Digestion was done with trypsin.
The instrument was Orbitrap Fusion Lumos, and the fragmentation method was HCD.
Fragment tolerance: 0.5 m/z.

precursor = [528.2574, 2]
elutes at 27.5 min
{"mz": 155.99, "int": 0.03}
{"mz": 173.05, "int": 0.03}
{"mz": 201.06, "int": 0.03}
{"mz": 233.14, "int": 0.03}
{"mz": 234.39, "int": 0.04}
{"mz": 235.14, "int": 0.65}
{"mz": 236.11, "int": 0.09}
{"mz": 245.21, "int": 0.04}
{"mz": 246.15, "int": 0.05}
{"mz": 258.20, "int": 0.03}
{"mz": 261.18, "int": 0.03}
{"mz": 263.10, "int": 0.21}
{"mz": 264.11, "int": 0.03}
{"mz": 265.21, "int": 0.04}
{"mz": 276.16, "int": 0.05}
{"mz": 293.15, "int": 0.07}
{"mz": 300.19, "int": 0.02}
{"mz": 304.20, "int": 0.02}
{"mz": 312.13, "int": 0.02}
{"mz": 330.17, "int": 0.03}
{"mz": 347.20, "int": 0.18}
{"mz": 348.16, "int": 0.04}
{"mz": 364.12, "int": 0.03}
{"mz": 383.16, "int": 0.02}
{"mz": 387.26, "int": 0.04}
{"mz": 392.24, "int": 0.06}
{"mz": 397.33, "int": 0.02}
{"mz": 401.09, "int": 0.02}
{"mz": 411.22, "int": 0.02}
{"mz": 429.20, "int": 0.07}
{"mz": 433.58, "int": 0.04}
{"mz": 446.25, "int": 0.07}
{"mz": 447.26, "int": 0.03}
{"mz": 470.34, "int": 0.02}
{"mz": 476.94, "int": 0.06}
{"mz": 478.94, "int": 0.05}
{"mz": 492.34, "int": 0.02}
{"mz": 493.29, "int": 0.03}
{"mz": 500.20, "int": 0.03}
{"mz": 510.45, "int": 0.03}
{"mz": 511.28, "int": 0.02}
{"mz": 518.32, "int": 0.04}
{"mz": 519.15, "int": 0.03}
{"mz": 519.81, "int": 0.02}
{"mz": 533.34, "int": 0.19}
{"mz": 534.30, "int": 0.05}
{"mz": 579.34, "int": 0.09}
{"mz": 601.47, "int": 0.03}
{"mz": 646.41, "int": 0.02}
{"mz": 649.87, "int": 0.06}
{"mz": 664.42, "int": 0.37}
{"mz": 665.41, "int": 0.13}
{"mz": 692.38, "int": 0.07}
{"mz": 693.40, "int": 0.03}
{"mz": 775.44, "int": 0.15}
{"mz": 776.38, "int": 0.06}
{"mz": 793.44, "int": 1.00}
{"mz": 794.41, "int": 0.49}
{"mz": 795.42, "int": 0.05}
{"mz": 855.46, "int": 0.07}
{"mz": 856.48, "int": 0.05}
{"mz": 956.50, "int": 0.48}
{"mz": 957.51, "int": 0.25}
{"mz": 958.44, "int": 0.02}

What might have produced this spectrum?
{"VYEMSVAEK": "99%"}

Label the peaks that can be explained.
a2 = 235.14; b2-H2O = 245.21; b2 = 263.10; y2 = 276.16; y3-NH3 = 330.17; y3 = 347.20; b3 = 392.24; y4 = 446.25; y5 = 533.34; y5 M+1 = 534.30; y6-H2O = 646.41; y6 = 664.42; y6 M+1 = 665.41; y7-H2O = 775.44; y7 = 793.44; y7 M+1 = 794.41; y8 = 956.50; y8 M+1 = 957.51